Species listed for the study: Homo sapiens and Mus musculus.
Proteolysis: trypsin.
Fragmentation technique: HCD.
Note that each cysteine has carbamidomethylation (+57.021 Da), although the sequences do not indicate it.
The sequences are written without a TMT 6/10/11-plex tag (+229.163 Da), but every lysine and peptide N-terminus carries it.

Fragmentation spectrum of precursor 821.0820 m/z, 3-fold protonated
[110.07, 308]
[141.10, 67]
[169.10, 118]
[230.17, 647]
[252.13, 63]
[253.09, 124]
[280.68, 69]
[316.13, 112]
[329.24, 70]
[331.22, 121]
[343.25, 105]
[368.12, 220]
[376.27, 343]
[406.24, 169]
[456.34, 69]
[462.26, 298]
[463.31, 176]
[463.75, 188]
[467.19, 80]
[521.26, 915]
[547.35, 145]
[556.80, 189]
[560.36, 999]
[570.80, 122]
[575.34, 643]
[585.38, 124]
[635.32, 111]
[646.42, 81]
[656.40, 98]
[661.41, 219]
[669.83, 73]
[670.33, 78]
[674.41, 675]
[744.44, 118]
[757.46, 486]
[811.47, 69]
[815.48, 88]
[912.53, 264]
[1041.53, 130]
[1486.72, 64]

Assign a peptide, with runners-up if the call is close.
{"TMIVHDDVESEPAM[+15.9949]TPSK": "99%"}

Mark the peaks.
110.07 → immonium H
141.10 → internal-PA-CO
169.10 → internal-PA
230.17 → whole tag
253.09 → internal-HD
280.68 → y3++
316.13 → internal-PAM[+15.9949]
331.22 → b1
368.12 → internal-HDD
376.27 → y1
406.24 → b5++
462.26 → b2
463.31 → y2
463.75 → b6++
467.19 → internal-VHDD
521.26 → b7++
547.35 → a3
560.36 → y3
570.80 → b8++
575.34 → b3
635.32 → b9++
646.42 → a4
656.40 → b4-H2O
661.41 → y4
669.83 → b10-H2O++
670.33 → b10-H2O++ isotope
674.41 → b4
744.44 → y5-CH4SO
811.47 → b5
815.48 → y6-CH4SO
912.53 → y7-CH4SO
1041.53 → b7